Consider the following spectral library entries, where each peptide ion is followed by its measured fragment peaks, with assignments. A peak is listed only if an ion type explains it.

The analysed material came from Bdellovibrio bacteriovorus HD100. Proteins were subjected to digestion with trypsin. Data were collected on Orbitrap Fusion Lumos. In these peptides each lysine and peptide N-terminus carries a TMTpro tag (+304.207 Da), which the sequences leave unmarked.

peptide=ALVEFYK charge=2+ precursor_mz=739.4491
305.214 436 cleaved tag
348.255 200 a1
376.251 999 b1
451.319 778 y1
489.335 893 b2
560.407 110 a3
588.404 621 b3
614.382 529 y2
717.446 890 b4
761.451 717 y3
836.522 133 a5
864.515 610 b5
890.493 658 y4
989.559 277 y5
1027.577 316 b6
1102.641 267 y6
Est. probability: 0.99

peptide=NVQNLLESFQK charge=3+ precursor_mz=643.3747
120.081 182 imm. F
200.139 65 internal VQ-CO
228.134 50 internal VQ
243.108 58 internal QN
281.680 93 y2-NH3 2+
305.214 160 cleaved tag
419.257 370 b1
451.319 759 y1
490.332 72 a2
518.325 401 b2
561.365 60 y2-H2O
562.349 207 y2-NH3
579.378 484 y2
646.383 490 b3
726.448 204 y3
732.431 79 a4
760.426 999 b4
813.478 242 y4
873.510 476 b5
942.516 174 y5
986.592 90 b6
1184.657 62 b8-H2O
Est. probability: 0.99

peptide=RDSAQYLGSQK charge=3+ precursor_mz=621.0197
305.215 192 cleaved tag
431.739 699 b5 2+
451.320 999 y1
513.270 676 b6 2+
555.815 249 y7-NH3 2+
562.350 143 y2-NH3
569.813 380 b7 2+
579.379 245 y2
598.321 215 b8 2+
615.343 131 prec-NH3 3+
641.840 166 b9 2+
666.414 337 y3
717.385 183 b4-NH3
723.432 982 y4
836.522 292 y5
845.448 458 b5-NH3
862.469 337 b5
997.540 350 a6
1008.509 161 b6-NH3
1025.537 240 b6
1110.622 217 y7-NH3
1138.615 199 b7
1195.645 173 b8
Est. probability: 0.99